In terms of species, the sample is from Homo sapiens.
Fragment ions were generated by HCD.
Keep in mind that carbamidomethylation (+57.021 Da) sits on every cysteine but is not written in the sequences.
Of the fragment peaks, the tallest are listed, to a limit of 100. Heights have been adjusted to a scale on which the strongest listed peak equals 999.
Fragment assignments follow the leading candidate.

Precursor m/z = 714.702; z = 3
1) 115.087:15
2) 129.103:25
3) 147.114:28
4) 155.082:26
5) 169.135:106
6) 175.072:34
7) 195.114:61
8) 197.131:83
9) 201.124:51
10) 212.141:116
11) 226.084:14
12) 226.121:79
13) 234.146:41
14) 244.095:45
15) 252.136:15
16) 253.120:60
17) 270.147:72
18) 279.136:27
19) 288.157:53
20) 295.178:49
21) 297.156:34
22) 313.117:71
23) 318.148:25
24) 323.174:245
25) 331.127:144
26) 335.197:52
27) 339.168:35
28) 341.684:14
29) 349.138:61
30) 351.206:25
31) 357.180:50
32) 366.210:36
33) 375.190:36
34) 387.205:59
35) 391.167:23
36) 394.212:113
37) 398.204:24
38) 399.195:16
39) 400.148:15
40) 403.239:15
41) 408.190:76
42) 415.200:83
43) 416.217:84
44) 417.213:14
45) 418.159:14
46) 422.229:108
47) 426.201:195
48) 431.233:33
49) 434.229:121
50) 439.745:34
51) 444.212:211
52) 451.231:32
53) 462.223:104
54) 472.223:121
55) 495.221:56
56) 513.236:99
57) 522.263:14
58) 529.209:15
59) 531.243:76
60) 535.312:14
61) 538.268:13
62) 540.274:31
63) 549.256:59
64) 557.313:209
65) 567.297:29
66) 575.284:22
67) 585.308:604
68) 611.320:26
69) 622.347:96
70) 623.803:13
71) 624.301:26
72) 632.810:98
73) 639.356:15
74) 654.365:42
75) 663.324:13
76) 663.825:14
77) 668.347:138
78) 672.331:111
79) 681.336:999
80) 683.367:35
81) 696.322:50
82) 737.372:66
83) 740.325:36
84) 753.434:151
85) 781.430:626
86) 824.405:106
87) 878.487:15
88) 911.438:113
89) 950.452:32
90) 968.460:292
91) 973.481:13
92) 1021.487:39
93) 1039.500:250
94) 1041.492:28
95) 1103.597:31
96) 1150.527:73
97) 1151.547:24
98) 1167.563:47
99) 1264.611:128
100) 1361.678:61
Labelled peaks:
y14 2+: 681.336
b8: 781.430
internal PGPYGL: 585.308
y10: 968.460
y11: 1039.500
internal PPQ: 323.174
a8: 753.434
b7: 668.347
y13: 1264.611
internal PGPYG: 472.223
y9: 911.438
internal PPQA: 394.212
y14-H2O 2+: 672.331
y4: 422.229
a2: 169.135
y8: 824.405
y13 2+: 632.810
y6: 622.347
b2: 197.131
internal PGPY: 415.200
internal PQ: 226.121
y12-NH3: 1150.527
internal SLS-H2O: 270.147
y7: 737.372
y14: 1361.678
internal PP: 195.114
internal SLS: 288.157
y3: 335.197
internal SL: 201.124
y12: 1167.563
y2: 234.146
y11-H2O: 1021.487
internal SS: 175.072
internal PQA: 297.156
internal PYGL: 431.233
internal PPQAG: 451.231
y10-H2O: 950.452
b11: 1103.597
y1: 147.114
b6: 611.320
y13-NH3 2+: 624.301
internal PG: 155.082
y1-H2O: 129.103
internal GPY: 318.148
b4: 351.206
y12-H2O 2+: 575.284
b9: 878.487
internal PGP: 252.136
y5: 535.312
y20 2+: 973.481
y13-H2O 2+: 623.803
internal PPQAGS: 538.268
Candidate peptides:
#1 PVPGPYGLPPQAGSSDSLSTSK 99%
Backbone bonds with an ion: 18 of 21; Organism: Homo sapiens